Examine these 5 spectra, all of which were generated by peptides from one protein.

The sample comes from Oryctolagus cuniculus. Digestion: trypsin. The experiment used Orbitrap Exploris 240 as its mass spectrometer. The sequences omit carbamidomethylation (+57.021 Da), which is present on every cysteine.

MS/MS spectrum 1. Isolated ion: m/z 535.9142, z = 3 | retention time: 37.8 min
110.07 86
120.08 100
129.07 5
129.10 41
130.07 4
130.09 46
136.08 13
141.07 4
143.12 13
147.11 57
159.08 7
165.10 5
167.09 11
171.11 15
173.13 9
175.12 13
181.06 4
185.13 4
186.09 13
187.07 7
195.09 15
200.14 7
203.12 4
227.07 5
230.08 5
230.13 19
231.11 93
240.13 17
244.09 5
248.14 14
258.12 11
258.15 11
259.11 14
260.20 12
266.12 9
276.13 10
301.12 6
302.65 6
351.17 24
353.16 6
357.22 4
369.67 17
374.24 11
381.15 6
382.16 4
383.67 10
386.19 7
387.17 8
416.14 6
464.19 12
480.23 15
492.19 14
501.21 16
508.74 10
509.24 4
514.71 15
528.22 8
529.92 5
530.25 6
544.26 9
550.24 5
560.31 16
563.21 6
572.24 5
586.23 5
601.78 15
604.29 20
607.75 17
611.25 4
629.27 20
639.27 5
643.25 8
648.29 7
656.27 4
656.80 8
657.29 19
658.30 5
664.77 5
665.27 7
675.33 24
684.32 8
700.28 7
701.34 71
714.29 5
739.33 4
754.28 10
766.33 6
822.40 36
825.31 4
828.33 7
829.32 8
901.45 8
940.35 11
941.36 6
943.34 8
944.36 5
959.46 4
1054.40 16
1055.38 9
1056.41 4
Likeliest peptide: QFQDAGHFDADNIK (99%)
Fragment ions: 120.08 [imm. F], 110.07 [imm. H], 147.11 [y1], 130.09 [y1-17], 129.10 [y1-18], 822.40 [y7], 675.33 [y6], 629.27 [b6-18], 657.29 [y12-17(2+)], 607.75 [b11-18(2+)], 501.21 [b4-18], 560.31 [y5], 195.09 [GH internal], 514.71 [b9-18(2+)], 601.78 [y11(2+)], 480.23 [y8(2+)], 248.14 [a2], 259.11 [b2-17], 260.20 [y2], 167.09 [GH-28 internal], 258.12 [b2-18], 374.24 [y3], 383.67 [b7-18(2+)], 508.74 [y9(2+)], 276.13 [b2], 544.26 [y10(2+)], 266.12 [AGH internal], 656.80 [y12-18(2+)], 387.17 [b3-17], 159.08 [DA-28 internal], 665.27 [b12-17(2+)], 187.07 [DA internal], 386.19 [b3-18], 530.25 [precursor-17(3+)], 766.33 [b7-18], 381.15 [DAGH internal], 416.14 [DADN internal], 301.12 [ADN internal], 664.77 [b12-18(2+)], 572.24 [b5-18], 529.92 [precursor-18(3+)], 658.30 [y6-17], 230.08 [DN internal], 244.09 [QD internal], 129.07 [AG internal], 959.46 [y8], 357.22 [y3-17], 739.33 [y13(2+)]

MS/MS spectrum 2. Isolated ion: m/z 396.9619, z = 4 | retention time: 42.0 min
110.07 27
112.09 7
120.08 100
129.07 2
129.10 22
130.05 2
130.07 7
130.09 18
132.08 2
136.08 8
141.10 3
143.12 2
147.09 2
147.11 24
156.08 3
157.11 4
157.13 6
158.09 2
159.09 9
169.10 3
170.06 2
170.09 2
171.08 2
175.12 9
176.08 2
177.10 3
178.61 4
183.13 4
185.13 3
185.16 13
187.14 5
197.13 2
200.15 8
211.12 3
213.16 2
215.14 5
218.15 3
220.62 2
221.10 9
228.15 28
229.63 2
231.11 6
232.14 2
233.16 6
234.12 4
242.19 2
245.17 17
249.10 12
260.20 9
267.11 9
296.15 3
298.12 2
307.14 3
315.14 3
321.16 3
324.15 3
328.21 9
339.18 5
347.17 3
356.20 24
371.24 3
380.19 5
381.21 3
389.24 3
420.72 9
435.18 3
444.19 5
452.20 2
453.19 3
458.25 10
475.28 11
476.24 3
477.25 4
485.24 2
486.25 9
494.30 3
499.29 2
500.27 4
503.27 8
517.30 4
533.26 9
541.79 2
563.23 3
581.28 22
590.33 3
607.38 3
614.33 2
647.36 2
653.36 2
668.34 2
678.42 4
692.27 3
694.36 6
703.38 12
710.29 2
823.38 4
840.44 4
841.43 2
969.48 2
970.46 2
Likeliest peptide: RAQFLEHWQELK (99%)
Fragment ions: 120.08 [imm. F], 228.15 [b2], 110.07 [imm. H], 356.20 [b3], 147.11 [y1], 129.10 [y1-18], 130.09 [y1-17], 249.10 [EH-18 internal], 703.38 [y5], 475.28 [a4], 328.21 [a3], 159.09 [imm. W], 486.25 [b4-17], 260.20 [y2], 420.72 [y6(2+)], 267.11 [EH internal], 200.15 [a2], 503.27 [b4], 112.09 [imm. R-17], 380.19 [LEH internal], 444.19 [WQE internal], 339.18 [b3-17], 500.27 [y4-17], 178.61 [b3(2+)], 840.44 [y6], 517.30 [y4], 453.19 [EHW internal], 476.24 [y7-18(2+)], 324.15 [HW internal], 347.17 [AQF internal], 389.24 [y3], 435.18 [EHW-18 internal], 211.12 [b2-17], 452.20 [HWQ internal], 499.29 [y4-18], 541.79 [y8(2+)], 170.09 [b3-17(2+)], 969.48 [y7], 485.24 [y7(2+)], 242.19 [y2-18]

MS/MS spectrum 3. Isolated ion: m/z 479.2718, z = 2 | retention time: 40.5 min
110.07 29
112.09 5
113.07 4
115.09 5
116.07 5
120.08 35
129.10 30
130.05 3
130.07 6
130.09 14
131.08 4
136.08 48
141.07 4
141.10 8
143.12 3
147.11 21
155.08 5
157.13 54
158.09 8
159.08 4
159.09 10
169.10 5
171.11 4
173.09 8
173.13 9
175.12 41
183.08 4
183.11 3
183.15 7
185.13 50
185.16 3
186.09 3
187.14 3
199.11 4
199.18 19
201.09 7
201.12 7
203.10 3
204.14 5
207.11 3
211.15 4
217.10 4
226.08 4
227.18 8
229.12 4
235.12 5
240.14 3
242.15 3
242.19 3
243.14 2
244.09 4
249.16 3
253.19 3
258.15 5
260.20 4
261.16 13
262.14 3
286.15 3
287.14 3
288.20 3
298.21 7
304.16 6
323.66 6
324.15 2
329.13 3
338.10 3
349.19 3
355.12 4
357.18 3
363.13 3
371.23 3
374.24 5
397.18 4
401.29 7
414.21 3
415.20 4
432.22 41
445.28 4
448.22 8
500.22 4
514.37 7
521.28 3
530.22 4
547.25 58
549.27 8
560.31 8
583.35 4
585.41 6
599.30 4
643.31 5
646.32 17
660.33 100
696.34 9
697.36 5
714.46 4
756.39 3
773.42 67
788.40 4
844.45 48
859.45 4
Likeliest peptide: LAILDQER (99%)
Fragment ions: 660.33 [y5], 773.42 [y6], 547.25 [y4], 157.13 [a2], 185.13 [b2], 844.45 [y7], 432.22 [y3], 175.12 [y1], 199.18 [IL-28 internal], 227.18 [IL internal], 158.09 [y1-17], 298.21 [b3], 201.12 [LD-28 internal], 304.16 [y2], 112.09 [imm. R-17], 643.31 [y5-17], 244.09 [DQ internal], 530.22 [y4-17], 229.12 [LD internal], 357.18 [LDQ internal], 286.15 [y2-18], 414.21 [y3-18], 756.39 [y6-17], 287.14 [y2-17]

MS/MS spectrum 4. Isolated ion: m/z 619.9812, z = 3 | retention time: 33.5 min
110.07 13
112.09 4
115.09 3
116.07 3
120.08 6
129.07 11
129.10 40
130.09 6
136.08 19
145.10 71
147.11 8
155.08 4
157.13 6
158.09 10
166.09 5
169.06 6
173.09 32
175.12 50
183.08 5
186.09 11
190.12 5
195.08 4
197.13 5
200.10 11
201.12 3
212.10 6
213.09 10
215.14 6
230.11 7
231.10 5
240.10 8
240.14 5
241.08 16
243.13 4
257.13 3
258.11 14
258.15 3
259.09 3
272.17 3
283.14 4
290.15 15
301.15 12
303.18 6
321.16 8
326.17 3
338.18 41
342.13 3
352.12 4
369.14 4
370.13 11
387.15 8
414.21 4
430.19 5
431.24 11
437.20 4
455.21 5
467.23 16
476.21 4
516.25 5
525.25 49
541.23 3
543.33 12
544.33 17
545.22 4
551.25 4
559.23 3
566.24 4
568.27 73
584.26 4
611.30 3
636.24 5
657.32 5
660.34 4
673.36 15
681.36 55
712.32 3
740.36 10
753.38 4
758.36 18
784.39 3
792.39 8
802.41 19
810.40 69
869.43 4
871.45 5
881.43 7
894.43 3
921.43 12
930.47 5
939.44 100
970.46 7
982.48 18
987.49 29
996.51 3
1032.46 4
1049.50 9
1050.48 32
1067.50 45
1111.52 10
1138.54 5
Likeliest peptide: KLADDNTIGQEEIQQR (99%)
Fragment ions: 175.12 [y1], 987.49 [y8], 802.41 [y6], 758.36 [b7], 544.33 [y4], 673.36 [y5], 431.24 [y3], 158.09 [y1-17], 740.36 [b7-18], 970.46 [y8-17], 303.18 [y2], 657.32 [b6], 871.45 [b8], 930.47 [y7], 112.09 [imm. R-17], 414.21 [y3-17], 784.39 [y6-18]

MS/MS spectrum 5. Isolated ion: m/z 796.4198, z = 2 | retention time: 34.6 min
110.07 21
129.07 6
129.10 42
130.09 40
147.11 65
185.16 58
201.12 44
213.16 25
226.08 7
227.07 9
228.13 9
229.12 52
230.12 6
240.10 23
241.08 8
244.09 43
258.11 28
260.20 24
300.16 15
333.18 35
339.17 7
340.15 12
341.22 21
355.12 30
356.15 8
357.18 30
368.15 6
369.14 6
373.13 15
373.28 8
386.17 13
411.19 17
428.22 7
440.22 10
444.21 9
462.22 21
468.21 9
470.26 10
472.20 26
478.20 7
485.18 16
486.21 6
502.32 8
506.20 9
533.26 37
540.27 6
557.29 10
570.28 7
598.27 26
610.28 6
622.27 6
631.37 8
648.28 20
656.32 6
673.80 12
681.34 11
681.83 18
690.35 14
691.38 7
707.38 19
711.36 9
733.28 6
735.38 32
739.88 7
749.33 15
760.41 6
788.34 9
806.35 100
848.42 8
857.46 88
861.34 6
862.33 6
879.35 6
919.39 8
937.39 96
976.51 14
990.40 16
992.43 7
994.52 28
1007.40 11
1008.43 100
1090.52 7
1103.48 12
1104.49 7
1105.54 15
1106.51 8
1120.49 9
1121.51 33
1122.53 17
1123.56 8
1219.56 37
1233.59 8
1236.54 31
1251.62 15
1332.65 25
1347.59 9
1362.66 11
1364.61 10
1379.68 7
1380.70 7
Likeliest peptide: LVQEQHPEEELIK (99%)
Fragment ions: 857.46 [y7], 147.11 [y1], 185.16 [a2], 129.10 [y1-18], 130.09 [y1-17], 1219.56 [b10], 735.38 [b6], 994.52 [y8], 1332.65 [b11], 213.16 [b2], 260.20 [y2], 110.07 [imm. H], 341.22 [b3], 707.38 [a6], 681.83 [y11-17(2+)], 1251.62 [y10], 690.35 [y11(2+)], 976.51 [y8-18], 386.17 [QEQ internal], 1362.66 [y11-17], 681.34 [y11-18(2+)], 470.26 [b4], 711.36 [PEEELI internal], 373.28 [y3], 502.32 [y4], 631.37 [y5], 1090.52 [b9], 739.88 [y12(2+)], 1379.68 [y11], 368.15 [QEQ-18 internal], 760.41 [y6], 610.28 [b10(2+)]
Probable second peptide in the scan: VEQDLAMGTDAEGEK [z=2] - 229.12 [b2], 333.18 [y3], 357.18 [b3], 462.22 [y4], 472.20 [b4], 533.26 [y5], 648.28 [y6], 656.32 [b6], 749.33 [y7], 806.35 [y8], 937.39 [y9], 1008.43 [y10], 1121.51 [y11], 1236.54 [y12]

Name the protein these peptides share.
Spectrin alpha chain, non-erythrocytic 1 (SPTAN1, G1T346).